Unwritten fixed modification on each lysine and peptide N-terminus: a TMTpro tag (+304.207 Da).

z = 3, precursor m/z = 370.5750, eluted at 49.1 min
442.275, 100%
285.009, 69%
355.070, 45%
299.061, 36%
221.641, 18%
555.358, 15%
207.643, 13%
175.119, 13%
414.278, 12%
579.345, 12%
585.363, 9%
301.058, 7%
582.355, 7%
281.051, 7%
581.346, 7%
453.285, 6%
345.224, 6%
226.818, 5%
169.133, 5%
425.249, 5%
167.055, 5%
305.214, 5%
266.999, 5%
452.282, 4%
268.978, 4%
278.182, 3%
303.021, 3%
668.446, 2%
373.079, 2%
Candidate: HLLPVAR
Estimated probability: 95%
PTMs: only the fixed ones; Mass error: -0.9 ppm; Intensity explained: 42%; Cleavages seen: 5 of 6; Neutral mass: 1108.703 Da; Order not fixed by the main ion series: V5-A6
Fragment assignments:
442.28 → b1
221.64 → b1++
555.36 → b2
175.12 → y1
414.28 → a1
345.22 → y3
425.25 → y4-NH3
305.21 → cleaved tag
278.18 → b2++
668.45 → b3

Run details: Enzyme used for proteolysis: trypsin. Source instrument: Orbitrap Fusion Lumos.